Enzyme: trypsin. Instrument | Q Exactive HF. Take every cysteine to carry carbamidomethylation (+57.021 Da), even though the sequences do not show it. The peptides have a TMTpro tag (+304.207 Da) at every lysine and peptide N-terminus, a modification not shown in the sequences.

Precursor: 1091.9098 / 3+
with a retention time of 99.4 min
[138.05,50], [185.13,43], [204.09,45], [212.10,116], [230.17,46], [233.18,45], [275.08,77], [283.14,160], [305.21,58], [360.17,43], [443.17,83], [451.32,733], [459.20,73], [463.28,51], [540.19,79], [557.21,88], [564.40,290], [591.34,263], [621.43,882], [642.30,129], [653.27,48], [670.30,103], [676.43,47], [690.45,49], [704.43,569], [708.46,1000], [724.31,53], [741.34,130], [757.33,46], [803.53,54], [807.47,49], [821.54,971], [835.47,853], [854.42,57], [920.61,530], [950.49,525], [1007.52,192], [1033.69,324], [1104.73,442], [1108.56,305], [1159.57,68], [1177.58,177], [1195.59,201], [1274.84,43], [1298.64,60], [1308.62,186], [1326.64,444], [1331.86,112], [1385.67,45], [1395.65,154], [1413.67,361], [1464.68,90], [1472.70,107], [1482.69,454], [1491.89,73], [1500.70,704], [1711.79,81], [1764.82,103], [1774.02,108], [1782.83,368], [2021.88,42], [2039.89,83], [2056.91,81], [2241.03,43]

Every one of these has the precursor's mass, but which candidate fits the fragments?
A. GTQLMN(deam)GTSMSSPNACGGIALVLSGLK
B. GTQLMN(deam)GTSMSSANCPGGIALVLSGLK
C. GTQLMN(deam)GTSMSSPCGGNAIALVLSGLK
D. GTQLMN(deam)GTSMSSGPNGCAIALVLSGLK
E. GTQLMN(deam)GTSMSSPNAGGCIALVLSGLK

Selected: A, GTQLMN(deam)GTSMSSPNACGGIALVLSGLK.

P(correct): 99%
Ion assignments: internal-IA (185.13), internal-PN (212.10), internal-CGG (275.08), internal-PNA (283.14), cleaved tag (305.21), internal-PNAC (443.17), y(1) (451.32), b(2) (463.28), internal-PNACGG (557.21), y(2) (564.40), b(3) (591.34), y(3) (621.43), a(4) (676.43), y(4)-H2O (690.45), b(4) (704.43), y(4) (708.46), y(5)-H2O (803.53), a(5) (807.47), y(5) (821.54), b(5) (835.47), y(6) (920.61), b(6) (950.49), b(7) (1007.52), y(7) (1033.69), y(8) (1104.73), b(8) (1108.56), b(9)-H2O (1177.58), b(9) (1195.59), y(10) (1274.84), a(10) (1298.64), b(10)-H2O (1308.62), b(10) (1326.64), y(11) (1331.86), a(11) (1385.67), b(11)-H2O (1395.65), b(11) (1413.67), a(12) (1472.70), b(12)-H2O (1482.69), y(12) (1491.89), b(12) (1500.70), b(14) (1711.79), b(15)-H2O (1764.82), y(15) (1774.02), b(15) (1782.83), b(18)-NH3 (2039.89), b(18) (2056.91), b(20) (2241.03)